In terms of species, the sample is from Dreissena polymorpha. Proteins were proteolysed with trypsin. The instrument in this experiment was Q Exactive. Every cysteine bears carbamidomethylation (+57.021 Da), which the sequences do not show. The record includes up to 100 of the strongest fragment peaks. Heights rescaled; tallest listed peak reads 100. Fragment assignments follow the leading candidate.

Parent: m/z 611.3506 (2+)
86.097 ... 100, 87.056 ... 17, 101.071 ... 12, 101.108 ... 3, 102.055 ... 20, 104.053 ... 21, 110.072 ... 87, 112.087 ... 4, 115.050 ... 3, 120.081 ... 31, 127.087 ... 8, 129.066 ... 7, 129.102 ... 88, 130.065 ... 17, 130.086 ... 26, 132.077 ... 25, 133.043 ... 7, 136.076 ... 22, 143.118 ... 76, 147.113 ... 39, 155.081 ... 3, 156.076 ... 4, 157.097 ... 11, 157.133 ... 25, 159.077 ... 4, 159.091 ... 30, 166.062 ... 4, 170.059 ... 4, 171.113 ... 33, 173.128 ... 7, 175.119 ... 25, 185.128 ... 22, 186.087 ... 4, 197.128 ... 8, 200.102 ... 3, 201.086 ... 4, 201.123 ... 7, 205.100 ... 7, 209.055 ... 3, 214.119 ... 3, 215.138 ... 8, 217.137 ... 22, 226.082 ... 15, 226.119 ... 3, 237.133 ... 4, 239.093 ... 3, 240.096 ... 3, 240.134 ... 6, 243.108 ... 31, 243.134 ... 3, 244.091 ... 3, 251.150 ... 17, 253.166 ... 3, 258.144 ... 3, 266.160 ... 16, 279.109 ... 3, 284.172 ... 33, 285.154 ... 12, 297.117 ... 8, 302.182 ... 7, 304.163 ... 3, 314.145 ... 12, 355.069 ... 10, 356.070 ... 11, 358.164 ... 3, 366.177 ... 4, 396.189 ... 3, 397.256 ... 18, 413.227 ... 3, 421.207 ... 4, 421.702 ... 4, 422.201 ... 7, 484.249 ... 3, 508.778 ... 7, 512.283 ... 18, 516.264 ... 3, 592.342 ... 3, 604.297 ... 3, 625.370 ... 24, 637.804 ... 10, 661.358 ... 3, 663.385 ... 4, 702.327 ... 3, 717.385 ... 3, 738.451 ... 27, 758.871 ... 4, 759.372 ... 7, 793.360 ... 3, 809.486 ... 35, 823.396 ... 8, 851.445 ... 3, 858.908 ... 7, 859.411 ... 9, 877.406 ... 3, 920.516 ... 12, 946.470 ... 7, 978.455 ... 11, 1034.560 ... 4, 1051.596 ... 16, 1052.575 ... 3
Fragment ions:
147.113 y1
284.172 y2
397.256 y3
512.283 y4
625.370 y5
738.451 y6
809.486 y7
1051.596 y9
171.113 b2
285.154 b3
484.249 b5
129.102 y1-H2O
130.086 y1-NH3
266.160 y2-H2O
1034.560 y9-NH3
396.189 b4-NH3
920.516 b9-H2O
143.118 a2
157.133 int AL-CO
185.128 int AL
200.102 int QA
214.119 int VN
243.108 int NQ
251.150 int LH
314.145 int NQA
366.177 int DLH
86.097 immonium L/I
87.056 immonium N
101.071 immonium Q
101.108 immonium K
110.072 immonium H
Top candidate: AVNQALLDLHK - very strong, 99%
Intensity explained: 61%; Bonds covered: 9 of 10; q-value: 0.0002; Residues the ladder does not order: A1-V2